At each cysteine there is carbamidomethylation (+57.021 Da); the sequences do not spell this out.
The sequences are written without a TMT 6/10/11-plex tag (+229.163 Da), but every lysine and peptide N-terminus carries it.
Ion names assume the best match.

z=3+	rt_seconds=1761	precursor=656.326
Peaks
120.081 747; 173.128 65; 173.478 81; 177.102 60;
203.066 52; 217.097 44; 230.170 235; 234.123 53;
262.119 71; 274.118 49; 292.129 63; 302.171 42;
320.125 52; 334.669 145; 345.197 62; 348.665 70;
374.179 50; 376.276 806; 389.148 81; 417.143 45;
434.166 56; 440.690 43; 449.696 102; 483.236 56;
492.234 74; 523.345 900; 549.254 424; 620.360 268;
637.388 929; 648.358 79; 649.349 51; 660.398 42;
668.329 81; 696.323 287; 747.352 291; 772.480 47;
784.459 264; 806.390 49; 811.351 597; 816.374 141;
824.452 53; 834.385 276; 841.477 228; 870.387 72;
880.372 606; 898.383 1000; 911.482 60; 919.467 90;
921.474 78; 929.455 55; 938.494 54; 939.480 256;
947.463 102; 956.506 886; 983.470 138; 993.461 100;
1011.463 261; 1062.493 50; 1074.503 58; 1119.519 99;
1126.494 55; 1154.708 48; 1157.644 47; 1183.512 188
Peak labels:
376.276,y1 +K
523.345,y2 +F
637.388,y3 +N
784.459,y4 +F
841.477,y5 +G
956.506,y6 +N(deam)
345.197,b1 +D
492.234,b2 +M(ox)
549.254,b3 +G
696.323,b4 +F
811.351,b5 +D
898.383,b6 +S
1011.463,b7 +I
1126.494,b8 +N(deam)
1183.512,b9 +G
620.360,y3-NH3
824.452,y5-NH3
939.480,y6-NH3
747.352,b5-CH4SO
834.385,b6-CH4SO
880.372,b6-H2O
947.463,b7-CH4SO
993.461,b7-H2O
1062.493,b8-CH4SO
1119.519,b9-CH4SO
668.329,a4
870.387,a6
983.470,a7
203.066,internal DS
234.123,internal FN-CO
262.119,internal FN
320.125,internal GFD
434.166,internal N(deam)GFN
120.081,immonium F
230.170,whole tag
Proposed peptide: DM(ox)GFDSIN(deam)GFNFK
Confidence: very strong
Modifications: oxidation on M2 and deamidation on N8
Calculated mass: 1965.9548 Da
Explained intensity: 85%
Bond coverage: 12 of 12
Protein match: 1,3-beta-glucan synthase (CHLRE_13g574900v5, A0A2K3CZX6)
Protein positions: 3057-3069
Neutral mass: 1965.956 Da
Residues the ladder does not order: none

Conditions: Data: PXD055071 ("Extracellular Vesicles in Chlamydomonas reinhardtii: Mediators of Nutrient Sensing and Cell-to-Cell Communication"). Source species: Chlamydomonas reinhardtii. Recorded for this sample: material: extracellular vesicles from culture medium. Protein cleavage by trypsin. Instrument: Orbitrap Fusion, HCD.